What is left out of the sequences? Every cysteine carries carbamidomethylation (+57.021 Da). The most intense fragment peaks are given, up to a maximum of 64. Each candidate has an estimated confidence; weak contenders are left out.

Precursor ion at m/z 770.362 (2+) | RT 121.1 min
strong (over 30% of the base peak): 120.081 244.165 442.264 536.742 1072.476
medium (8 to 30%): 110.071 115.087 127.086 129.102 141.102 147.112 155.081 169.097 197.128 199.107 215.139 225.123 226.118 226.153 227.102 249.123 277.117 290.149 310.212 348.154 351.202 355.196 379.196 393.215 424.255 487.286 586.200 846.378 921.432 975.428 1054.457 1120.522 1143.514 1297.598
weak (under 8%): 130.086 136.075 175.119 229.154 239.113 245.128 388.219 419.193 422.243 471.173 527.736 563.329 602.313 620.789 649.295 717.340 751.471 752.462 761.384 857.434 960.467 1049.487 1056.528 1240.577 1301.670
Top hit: ELGPAPEEDDVGSPK
How sure: near certain, 99%
Molecular formula: C65H102N16O27 | Monoisotopic mass: 1538.7100 Da | Intensity explained: 59% | Backbone bonds with an ion: 12 of 14 | Protein: Polybromo 1, like isoform X1 (pbrm1l, A0AC58JR26) | Residues: 588-602 | Protein's organism: Danio rerio
Ion assignments: 127.09 -> int. GP-CO | 129.10 -> y1-H2O | 130.09 -> y1-NH3 | 141.10 -> int. PA-CO | 147.11 -> y1 | 155.08 -> int. GP | 169.10 -> int. PA | 199.11 -> int. PE-CO | 215.14 -> a2 | 225.12 -> b2-H2O | 226.12 -> int. GPA | 226.15 -> y2-H2O | 227.10 -> int. PE | 244.17 -> y2 | 379.20 -> b4-H2O | 388.22 -> y4 | 471.17 -> int. PEED | 487.29 -> y5 | 527.74 -> y10-H2O(2+) | 536.74 -> y10(2+) | 586.20 -> int. PEEDD | 602.31 -> y6 | 620.79 -> y12(2+) | 649.30 -> y13(2+) | 717.34 -> y7 | 846.38 -> y8 | 975.43 -> y9 | 1054.46 -> y10-H2O | 1072.48 -> y10 | 1143.51 -> y11 | 1240.58 -> y12 | 1297.60 -> y13

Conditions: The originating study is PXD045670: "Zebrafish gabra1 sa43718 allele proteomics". Source species: Danio rerio. The digestion used trypsin. MS used: Q Exactive.